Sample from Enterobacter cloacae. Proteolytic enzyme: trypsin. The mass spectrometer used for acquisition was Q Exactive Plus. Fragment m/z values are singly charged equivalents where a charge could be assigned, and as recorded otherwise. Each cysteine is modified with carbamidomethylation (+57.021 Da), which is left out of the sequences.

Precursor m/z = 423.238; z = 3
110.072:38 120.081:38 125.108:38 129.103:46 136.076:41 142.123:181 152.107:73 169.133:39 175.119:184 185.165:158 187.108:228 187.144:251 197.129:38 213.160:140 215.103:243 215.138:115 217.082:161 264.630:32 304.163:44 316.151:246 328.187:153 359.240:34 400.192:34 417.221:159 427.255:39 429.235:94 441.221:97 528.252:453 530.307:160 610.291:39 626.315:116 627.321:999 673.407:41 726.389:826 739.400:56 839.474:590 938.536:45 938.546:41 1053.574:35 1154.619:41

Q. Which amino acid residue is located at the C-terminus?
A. Residue: arginine (R).

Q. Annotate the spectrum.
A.
627.321,y5
726.389,y6
839.474,y7
528.252,y4
187.144,a2
316.151,TDV internal
215.103,DV internal
187.108,VS internal
175.119,y1
217.082,TD internal
185.165,VL-CO internal
328.187,DVL internal
213.160,VL internal
215.138,b2
441.221,y3
429.235,b4
304.163,y2
1154.619,y10
938.546,y8
610.291,y5-NH3
427.255,DVLV internal
110.072,immonium H
197.129,b2-H2O
1053.574,y9
264.630,y4++

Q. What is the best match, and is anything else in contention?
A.
1. LTDVLVVSHER - 0.99

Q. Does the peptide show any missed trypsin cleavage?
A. Zero.

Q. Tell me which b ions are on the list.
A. b2 and b4.